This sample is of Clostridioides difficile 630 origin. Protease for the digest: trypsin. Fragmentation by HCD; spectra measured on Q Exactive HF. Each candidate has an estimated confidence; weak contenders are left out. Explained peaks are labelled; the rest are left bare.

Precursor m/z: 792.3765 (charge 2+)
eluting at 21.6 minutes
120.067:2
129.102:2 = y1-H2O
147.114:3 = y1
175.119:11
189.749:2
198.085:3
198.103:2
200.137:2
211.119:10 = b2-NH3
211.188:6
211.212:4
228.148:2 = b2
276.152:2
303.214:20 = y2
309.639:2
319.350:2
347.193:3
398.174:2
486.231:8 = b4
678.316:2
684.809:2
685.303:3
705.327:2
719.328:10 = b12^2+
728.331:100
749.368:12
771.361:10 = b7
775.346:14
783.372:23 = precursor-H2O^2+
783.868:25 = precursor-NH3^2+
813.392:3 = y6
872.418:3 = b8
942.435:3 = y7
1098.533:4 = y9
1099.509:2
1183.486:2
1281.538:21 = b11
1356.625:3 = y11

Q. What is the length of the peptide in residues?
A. The peptide has 13 residues.

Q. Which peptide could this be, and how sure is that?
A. AREEGVETMYDRK [confident]

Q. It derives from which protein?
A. Carbon monoxide dehydrogenase (cooS1, Q189R4), residues 19 to 31.

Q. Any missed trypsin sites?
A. 2 in total, after R2 and R12.